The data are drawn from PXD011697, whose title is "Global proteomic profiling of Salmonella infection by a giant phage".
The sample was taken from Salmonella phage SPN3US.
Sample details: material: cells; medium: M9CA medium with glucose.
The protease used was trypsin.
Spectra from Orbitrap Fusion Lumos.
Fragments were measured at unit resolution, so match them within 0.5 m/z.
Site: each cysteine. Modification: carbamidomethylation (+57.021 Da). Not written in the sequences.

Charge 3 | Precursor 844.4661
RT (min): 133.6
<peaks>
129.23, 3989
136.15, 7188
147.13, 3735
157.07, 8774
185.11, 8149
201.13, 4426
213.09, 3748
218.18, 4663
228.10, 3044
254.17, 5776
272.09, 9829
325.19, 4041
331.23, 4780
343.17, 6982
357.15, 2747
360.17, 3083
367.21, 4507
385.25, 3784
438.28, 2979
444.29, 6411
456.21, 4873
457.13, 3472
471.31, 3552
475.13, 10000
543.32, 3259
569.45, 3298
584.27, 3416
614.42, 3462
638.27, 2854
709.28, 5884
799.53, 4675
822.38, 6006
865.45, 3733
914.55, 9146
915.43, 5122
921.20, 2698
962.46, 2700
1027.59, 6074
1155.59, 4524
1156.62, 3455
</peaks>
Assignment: AISLAPDFDYALVQIDGQAVILAK, probability 0.99
Mods: none | Chemical formula: C117H187N27O35 | Intensity explained: 61% | Measured neutral mass: 2530.376 Da | Order not shown by the fragments: A1-I2, P6-V13, G17-Q18
Explained peaks: 136.15 immonium Y, 147.13 y1, 157.07 a2, 185.11 b2, 218.18 y2, 254.17 b3-H2O, 272.09 b3, 331.23 y3, 357.15 a4, 367.21 b4-H2O, 385.25 b4, 438.28 b5-H2O, 444.29 y4, 456.21 b5, 543.32 y5, 614.42 y6, 799.53 y8, 914.55 y9, 915.43 y9 13C, 1027.59 y10, 1155.59 y11, 1156.62 y11 13C